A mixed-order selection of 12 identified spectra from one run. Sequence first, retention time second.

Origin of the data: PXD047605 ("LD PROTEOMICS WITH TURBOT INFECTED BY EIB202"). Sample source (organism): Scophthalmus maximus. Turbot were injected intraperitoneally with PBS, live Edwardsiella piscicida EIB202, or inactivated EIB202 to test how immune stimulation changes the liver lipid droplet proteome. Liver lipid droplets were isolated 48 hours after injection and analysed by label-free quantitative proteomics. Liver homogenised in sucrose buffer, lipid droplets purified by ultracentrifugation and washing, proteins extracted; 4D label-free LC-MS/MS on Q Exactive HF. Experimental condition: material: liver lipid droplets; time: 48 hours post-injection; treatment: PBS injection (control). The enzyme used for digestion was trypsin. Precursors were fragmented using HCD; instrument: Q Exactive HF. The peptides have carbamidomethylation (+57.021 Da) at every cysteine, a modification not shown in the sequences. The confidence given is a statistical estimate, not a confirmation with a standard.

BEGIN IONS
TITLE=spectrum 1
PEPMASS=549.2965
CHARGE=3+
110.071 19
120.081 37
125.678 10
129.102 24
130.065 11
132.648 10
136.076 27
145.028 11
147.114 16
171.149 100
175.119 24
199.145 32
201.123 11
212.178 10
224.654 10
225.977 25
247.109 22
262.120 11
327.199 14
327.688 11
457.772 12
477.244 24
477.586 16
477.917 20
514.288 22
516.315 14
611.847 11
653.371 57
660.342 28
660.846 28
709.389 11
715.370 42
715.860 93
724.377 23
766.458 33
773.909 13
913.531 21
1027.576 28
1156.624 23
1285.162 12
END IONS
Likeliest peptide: VVQYENFIHEVLR - 0.99
Marked peaks: 171.149 a2; 715.860 y11-NH3^2+; 653.371 y5; 715.370 y11-H2O^2+; 120.081 imm. F; 766.458 y6; 199.145 b2; 660.846 y10^2+ 13C; 660.342 y10^2+; 1027.576 y8; 136.076 imm. Y; 175.119 y1; 1156.624 y9; 724.377 y11^2+; 514.288 y8^2+; 913.531 y7; 110.071 imm. H; 516.315 y4; 327.199 b3; 773.909 y12^2+; 262.120 internal NF
RT (min): 56.8

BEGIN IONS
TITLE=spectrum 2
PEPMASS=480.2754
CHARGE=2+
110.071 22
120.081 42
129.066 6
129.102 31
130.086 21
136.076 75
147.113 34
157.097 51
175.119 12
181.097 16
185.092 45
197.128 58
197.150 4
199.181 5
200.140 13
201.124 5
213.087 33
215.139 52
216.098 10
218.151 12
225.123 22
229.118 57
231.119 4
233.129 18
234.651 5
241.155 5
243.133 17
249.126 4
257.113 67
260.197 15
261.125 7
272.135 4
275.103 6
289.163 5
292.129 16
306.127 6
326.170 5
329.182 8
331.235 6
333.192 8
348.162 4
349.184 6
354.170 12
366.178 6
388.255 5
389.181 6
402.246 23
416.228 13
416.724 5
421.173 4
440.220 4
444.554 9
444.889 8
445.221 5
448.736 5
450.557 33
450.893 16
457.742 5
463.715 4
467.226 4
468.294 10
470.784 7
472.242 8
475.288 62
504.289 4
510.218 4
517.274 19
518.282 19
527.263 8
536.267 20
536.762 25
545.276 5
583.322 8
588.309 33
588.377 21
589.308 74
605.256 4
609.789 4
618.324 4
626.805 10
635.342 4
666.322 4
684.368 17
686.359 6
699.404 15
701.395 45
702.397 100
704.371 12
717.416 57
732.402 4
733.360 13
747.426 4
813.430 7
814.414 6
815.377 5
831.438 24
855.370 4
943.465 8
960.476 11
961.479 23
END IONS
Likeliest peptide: ELEISQLK - 0.99
Marked peaks: 475.288 y4; 717.416 y6; 215.139 a2; 147.113 y1; 129.102 y1-H2O; 225.123 b2-H2O; 588.377 y5; 130.086 y1-NH3; 243.133 b2; 260.197 y2; 699.404 y6-H2O; 354.170 b3-H2O; 813.430 b7; 388.255 y3
Likely also present: SPYQEFTDHLAK, charge 3, m/z 479.23; its peaks: 185.092 b2; 218.151 y2; 331.235 y3; 468.294 y4; 583.322 y5; 605.256 b5; 684.368 y6; 831.438 y7; 960.476 y8
RT (min): 27.6

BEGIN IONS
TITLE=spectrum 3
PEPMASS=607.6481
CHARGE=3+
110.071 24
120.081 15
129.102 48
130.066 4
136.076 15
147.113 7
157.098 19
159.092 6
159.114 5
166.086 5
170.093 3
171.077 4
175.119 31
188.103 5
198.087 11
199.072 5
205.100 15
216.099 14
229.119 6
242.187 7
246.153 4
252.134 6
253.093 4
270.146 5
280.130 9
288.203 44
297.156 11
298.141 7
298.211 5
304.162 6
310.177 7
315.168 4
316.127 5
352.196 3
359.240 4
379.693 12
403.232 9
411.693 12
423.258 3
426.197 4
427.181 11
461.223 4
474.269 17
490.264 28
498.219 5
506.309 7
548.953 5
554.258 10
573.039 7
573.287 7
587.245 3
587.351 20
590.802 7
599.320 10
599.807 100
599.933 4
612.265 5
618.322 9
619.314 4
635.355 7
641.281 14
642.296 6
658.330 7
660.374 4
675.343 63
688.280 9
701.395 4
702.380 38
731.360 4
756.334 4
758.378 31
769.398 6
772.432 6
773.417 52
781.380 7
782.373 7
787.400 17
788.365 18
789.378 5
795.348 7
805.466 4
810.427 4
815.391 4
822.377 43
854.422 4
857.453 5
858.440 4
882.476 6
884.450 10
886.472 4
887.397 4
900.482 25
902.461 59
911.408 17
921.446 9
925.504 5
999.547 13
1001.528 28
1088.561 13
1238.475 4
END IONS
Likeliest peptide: IKWETELVM[Oxidation]GQSVER - 0.99
Marked peaks: 675.343 y6; 822.377 y7; 758.378 y7-CH4SO; 175.119 y1; 490.264 y4; 900.482 b7; 787.400 b6; 999.547 b8; 411.693 y7^2+; 379.693 y7-CH4SO^2+; 297.156 internal QSV-H2O; 618.322 y5; 403.232 y3; 921.446 y8; 242.187 b2; 573.287 y10-H2O^2+; 304.162 y2; 159.092 imm. W; 882.476 b7-H2O; 857.453 y8-CH4SO; 315.168 internal QSV; 461.223 y8^2+; 815.391 b14-NH3^2+; 854.422 y14^2+
RT (min): 33.4

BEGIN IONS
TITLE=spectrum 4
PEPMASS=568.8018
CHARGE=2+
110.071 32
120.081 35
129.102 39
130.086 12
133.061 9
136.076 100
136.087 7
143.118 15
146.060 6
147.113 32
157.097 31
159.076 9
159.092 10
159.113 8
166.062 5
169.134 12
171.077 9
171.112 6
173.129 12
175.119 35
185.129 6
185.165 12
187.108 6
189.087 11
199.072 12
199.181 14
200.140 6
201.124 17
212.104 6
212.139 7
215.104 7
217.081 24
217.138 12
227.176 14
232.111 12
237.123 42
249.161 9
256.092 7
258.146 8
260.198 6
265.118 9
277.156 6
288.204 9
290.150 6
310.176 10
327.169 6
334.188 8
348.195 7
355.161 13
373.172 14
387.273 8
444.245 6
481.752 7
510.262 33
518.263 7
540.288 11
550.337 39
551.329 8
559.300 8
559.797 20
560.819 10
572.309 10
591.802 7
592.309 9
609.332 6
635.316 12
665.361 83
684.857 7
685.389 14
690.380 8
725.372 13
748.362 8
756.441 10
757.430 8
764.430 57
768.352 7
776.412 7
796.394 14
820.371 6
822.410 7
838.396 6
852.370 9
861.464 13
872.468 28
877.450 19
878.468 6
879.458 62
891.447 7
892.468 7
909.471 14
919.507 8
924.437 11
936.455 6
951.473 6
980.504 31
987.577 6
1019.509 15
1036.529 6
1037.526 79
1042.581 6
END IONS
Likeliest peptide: VGTDVDYVLR - 0.99
Marked peaks: 136.076 imm. Y; 665.361 y5; 1037.526 y9; 879.458 y7; 764.430 y6; 550.337 y4; 129.102 a2; 175.119 y1; 510.262 y9-H2O^2+; 980.504 y8; 157.097 b2; 217.081 internal TD; 559.797 precursor-H2O^2+; 1019.509 y9-H2O; 373.172 b4; 355.161 b4-H2O; 199.072 internal TD-H2O; 189.087 internal TD-CO; 288.204 y2; 159.076 internal GT; 258.146 b3; 387.273 y3; 481.752 y8-H2O^2+; 215.104 internal DV; 187.108 internal DV-CO
RT (min): 31.7

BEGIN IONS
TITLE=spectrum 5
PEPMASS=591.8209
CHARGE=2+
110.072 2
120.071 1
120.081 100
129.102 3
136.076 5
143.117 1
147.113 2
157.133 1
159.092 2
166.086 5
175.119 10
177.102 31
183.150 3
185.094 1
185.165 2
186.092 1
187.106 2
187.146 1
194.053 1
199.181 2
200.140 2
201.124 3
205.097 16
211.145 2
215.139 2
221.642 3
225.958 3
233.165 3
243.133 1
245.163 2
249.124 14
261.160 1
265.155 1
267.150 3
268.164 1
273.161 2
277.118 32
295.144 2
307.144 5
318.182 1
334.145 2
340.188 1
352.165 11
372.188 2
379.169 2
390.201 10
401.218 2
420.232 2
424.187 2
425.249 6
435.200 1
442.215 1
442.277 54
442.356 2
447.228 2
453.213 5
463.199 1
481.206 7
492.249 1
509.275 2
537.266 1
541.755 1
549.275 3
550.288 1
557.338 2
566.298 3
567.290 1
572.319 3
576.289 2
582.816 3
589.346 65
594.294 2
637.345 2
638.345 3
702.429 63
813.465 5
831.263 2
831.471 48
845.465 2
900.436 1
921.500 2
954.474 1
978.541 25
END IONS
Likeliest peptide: GFFELFPAVR - 0.99
Marked peaks: 120.081 imm. F; 589.346 y5; 702.429 y6; 442.277 y4; 831.471 y7; 277.118 internal FE; 177.102 a2; 978.541 y8; 205.097 b2; 249.124 internal FE-CO; 352.165 b3; 175.119 y1; 390.201 internal FEL; 481.206 b4; 425.249 y4-NH3; 453.213 a4; 813.465 y7-H2O; 566.298 a5; 572.319 y5-NH3; 267.150 internal FF-CO; 233.165 internal LF-CO; 582.816 precursor-H2O^2+; 215.139 internal EL-CO; 594.294 b5; 295.144 internal FF; 424.187 internal FFE; 243.133 internal EL; 537.266 internal FFEL; 463.199 b4-H2O; 268.164 internal PAV; 261.160 internal LF
RT (min): 74.4

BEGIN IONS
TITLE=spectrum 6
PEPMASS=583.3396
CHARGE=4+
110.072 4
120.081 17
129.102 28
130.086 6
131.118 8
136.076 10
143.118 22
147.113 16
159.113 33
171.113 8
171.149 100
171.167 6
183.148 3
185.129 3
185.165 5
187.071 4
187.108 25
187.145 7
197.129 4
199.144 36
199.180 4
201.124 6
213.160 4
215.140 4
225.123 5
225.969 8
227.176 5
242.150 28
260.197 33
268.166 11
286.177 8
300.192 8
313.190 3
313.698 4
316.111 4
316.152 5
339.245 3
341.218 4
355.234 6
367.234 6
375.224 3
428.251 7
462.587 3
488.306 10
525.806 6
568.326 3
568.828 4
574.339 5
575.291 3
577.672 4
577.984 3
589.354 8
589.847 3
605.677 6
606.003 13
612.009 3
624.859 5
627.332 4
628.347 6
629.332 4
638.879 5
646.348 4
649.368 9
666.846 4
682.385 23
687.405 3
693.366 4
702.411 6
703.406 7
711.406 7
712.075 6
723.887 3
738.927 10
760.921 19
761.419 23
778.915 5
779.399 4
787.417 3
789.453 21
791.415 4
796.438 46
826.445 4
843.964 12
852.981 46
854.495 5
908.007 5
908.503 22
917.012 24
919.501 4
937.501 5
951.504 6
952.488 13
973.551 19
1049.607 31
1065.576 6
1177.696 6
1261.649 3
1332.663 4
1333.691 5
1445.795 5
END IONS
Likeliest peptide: VVSVIQLADEVKPHLVDLDLK - 0.99
Marked peaks: 171.149 a2; 852.981 y15^2+; 796.438 y14^2+; 199.144 b2; 260.197 y2; 159.113 internal VS-CO; 1049.607 y9; 242.150 internal IQ; 129.102 y1-H2O; 187.108 internal VS; 917.012 y16^2+; 682.385 y18^3+; 761.419 y13^2+ 13C; 908.503 b9-NH3; 760.921 y13^2+; 973.551 y17^2+; 147.113 y1; 843.964 y15-H2O^2+; 268.166 b3-H2O; 488.306 y4; 649.368 y17^3+; 589.354 y10^2+; 286.177 b3; 300.192 internal SVI; 711.406 y19^3+; 703.406 y12^2+; 428.251 internal SVIQ; 355.234 internal IQL; 702.411 y6; 1177.696 y10; 130.086 y1-NH3; 367.234 b4-H2O; 638.879 y11^2+; 185.165 internal VI-CO; 908.007 y16-H2O^2+; 110.072 imm. H; 341.218 internal VIQ; 213.160 internal VI; 187.071 internal AD; 313.190 internal QLA; 185.129 internal LA; 375.224 y3
RT (min): 74.0

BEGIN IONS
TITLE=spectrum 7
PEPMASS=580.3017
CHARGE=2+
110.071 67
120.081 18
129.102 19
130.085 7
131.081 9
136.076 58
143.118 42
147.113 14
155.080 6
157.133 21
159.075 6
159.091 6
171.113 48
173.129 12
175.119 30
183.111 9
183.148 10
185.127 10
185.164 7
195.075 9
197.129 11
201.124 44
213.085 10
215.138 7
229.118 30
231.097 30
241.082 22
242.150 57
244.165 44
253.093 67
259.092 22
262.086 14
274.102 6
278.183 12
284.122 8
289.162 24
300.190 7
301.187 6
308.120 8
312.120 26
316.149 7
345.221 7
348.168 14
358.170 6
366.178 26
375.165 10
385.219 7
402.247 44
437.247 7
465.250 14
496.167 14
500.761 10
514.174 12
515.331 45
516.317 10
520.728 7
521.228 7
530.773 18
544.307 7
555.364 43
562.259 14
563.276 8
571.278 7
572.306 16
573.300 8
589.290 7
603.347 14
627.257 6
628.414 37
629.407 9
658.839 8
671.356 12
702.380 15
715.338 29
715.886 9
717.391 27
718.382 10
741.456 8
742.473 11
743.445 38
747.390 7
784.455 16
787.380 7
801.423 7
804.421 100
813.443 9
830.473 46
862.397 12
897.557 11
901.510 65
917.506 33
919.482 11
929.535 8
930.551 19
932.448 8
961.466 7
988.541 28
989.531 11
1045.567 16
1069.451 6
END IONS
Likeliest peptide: EEASDLLLNR - 0.99
Marked peaks: 901.510 y8; 830.473 y7; 515.331 y4; 402.247 y3; 743.445 y6; 628.414 y5; 231.097 a2; 175.119 y1; 312.120 b3-H2O; 289.162 y2; 259.092 b2; 241.082 b2-H2O; 514.174 b5-H2O; 813.443 y7-NH3; 385.219 y3-NH3; 316.149 internal SDL; 627.257 b6-H2O; 274.102 internal ASD
RT (min): 30.1

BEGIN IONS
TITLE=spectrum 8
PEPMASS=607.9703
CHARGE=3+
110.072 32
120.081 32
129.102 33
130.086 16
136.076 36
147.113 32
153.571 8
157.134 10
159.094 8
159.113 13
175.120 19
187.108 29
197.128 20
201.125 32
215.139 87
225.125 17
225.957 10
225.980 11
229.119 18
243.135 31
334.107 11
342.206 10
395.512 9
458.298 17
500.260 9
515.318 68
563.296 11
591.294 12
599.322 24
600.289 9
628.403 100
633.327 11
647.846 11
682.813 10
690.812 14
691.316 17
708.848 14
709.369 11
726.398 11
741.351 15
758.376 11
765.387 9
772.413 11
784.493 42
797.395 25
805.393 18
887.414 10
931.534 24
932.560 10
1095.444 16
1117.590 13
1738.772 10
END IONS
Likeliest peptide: EIVSEM[Oxidation]GEM[Oxidation]GVLGPTIK - 0.99
Marked peaks: 628.403 y6; 215.139 a2; 515.318 y5; 784.493 y8; 129.102 y1-H2O; 147.113 y1; 243.135 b2; 187.108 internal VS; 931.534 y9; 458.298 y4; 225.125 b2-H2O; 130.086 y1-NH3; 1095.444 b10; 1117.590 y11; 159.113 internal VS-CO; 334.107 internal EM[Oxidation]G; 342.206 b3
RT (min): 36.8

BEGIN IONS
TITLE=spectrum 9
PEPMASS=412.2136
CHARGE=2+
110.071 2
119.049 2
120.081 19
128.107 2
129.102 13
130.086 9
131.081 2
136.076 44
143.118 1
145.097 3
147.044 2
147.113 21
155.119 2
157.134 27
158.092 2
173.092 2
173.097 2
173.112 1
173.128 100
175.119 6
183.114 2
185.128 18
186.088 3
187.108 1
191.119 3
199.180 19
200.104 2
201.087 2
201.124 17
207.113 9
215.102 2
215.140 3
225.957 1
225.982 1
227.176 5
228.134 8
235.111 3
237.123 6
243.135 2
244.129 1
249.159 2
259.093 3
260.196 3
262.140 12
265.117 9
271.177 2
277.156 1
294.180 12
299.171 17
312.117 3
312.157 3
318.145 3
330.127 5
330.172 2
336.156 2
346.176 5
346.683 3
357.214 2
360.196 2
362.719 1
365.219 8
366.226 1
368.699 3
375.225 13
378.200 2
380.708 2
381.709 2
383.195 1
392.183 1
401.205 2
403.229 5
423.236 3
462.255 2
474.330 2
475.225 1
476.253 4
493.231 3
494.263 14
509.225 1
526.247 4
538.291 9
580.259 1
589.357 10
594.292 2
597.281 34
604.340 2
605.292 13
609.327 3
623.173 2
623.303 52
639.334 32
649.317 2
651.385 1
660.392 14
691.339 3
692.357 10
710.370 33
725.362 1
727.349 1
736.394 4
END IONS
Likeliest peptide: SLEEAFK - 0.99
Marked peaks: 173.128 a2; 623.303 y5; 147.113 y1; 120.081 imm. F; 201.124 b2; 494.263 y4; 605.292 y5-H2O; 129.102 y1-H2O; 294.180 y2; 130.086 y1-NH3; 365.219 y3; 736.394 y6; 476.253 y4-H2O; 312.157 y5^2+; 368.699 y6^2+; 330.172 b3; 183.114 b2-H2O; 277.156 y2-NH3
RT (min): 17.5

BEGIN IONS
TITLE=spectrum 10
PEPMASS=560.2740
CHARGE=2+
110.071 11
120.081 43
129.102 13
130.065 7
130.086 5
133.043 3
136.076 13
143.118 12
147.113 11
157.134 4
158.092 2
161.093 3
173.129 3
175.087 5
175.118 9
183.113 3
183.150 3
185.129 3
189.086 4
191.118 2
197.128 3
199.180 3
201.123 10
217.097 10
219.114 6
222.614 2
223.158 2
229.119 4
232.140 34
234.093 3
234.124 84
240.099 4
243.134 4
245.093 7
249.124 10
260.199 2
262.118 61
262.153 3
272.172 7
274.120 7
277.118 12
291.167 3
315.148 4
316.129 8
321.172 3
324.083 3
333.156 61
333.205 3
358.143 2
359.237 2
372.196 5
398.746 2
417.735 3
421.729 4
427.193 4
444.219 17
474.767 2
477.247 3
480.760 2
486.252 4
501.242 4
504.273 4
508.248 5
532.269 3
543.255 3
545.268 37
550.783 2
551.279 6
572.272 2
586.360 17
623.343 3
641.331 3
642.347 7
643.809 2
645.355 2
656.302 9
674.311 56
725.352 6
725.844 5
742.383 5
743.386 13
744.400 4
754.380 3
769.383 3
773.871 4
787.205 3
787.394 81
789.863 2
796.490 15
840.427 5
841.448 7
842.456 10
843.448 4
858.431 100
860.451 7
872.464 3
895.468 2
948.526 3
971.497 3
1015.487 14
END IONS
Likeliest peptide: NFALETPDGR - 0.99
Marked peaks: 858.431 y8; 234.124 a2; 787.394 y7; 333.156 b3; 262.118 b2; 674.311 y6; 120.081 imm. F; 545.268 y5; 232.140 y2; 444.219 y4; 175.118 y1; 656.302 y6-H2O; 316.129 b3-NH3; 245.093 b2-NH3; 219.114 internal FA; 840.427 y8-H2O; 315.148 b3-H2O; 427.193 y4-NH3; 243.134 internal LE; 157.134 internal AL-CO; 769.383 y7-H2O; 185.129 internal AL; 191.118 internal FA-CO; 158.092 y1-NH3
RT (min): 25.8

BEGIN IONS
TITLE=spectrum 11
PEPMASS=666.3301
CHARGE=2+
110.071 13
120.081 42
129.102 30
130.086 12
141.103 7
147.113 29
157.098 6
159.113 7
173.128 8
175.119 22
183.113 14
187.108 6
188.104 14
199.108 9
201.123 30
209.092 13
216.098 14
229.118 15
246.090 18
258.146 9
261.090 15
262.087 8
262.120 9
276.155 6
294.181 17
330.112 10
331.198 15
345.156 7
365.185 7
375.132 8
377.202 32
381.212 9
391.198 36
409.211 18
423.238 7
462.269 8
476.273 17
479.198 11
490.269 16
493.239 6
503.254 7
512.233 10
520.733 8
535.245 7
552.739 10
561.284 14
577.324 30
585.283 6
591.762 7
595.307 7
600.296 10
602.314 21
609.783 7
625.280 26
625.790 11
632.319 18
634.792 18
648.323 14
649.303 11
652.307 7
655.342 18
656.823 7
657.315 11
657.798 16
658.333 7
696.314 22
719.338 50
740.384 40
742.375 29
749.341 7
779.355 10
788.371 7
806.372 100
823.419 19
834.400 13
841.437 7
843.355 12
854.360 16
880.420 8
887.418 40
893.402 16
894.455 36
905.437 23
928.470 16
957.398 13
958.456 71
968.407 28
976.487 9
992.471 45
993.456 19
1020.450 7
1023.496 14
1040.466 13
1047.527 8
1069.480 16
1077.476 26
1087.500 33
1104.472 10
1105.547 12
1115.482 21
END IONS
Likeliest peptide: EPISVSPEQM[Oxidation]AK - 0.99
Marked peaks: 806.372 y7; 719.338 y6; 992.471 y9; 129.102 y1-H2O; 201.123 y2-NH3; 147.113 y1; 742.375 y7-CH4SO; 905.437 y8; 409.211 b4-H2O; 655.342 y6-CH4SO; 928.470 y9-CH4SO; 209.092 b2-H2O; 130.086 y1-NH3; 1105.547 y10; 199.108 a2; 595.307 b6-H2O; 841.437 y8-CH4SO; 365.185 y3; 493.239 y4
RT (min): 14.1

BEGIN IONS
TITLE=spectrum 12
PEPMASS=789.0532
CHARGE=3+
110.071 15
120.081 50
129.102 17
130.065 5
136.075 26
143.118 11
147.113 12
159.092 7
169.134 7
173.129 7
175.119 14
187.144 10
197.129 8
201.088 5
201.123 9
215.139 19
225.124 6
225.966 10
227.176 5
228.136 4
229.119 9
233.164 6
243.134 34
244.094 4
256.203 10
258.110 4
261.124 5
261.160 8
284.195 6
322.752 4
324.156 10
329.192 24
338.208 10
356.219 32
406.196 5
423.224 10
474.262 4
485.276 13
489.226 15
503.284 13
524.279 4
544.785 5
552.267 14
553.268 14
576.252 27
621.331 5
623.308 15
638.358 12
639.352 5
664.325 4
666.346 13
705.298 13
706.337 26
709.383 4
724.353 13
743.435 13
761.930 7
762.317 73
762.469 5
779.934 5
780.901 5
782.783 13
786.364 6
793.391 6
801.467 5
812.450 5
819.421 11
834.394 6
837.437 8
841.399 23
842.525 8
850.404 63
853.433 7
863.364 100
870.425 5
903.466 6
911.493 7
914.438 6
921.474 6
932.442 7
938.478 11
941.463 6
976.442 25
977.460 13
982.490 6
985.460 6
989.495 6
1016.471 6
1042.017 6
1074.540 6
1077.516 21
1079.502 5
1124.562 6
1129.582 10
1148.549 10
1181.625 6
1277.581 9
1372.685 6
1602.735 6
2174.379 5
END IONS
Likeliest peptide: ELLFYPPEVEATITGESCPGR - 0.99
Marked peaks: 863.364 y8; 762.317 y7; 850.404 y16^2+; 120.081 imm. F; 243.134 b2; 356.219 b3; 576.252 y5; 136.075 imm. Y; 976.442 y9; 329.192 y3; 841.399 y16-H2O^2+; 1077.516 y10; 215.139 a2; 489.226 y4; 552.267 internal PPEVE; 175.119 y1; 485.276 b4-H2O; 503.284 b4; 705.298 y6; 666.346 b5; 638.358 a5; 423.224 internal PPEV; 324.156 internal PPE; 338.208 b3-H2O; 1148.549 y11; 201.123 internal EV-CO; 229.119 internal EV; 1277.581 y12; 261.160 internal LF; 233.164 internal LF-CO; 989.495 b8; 225.124 b2-H2O; 1602.735 y15; 261.124 internal YP; 201.088 internal EA; 227.176 internal LL
RT (min): 73.3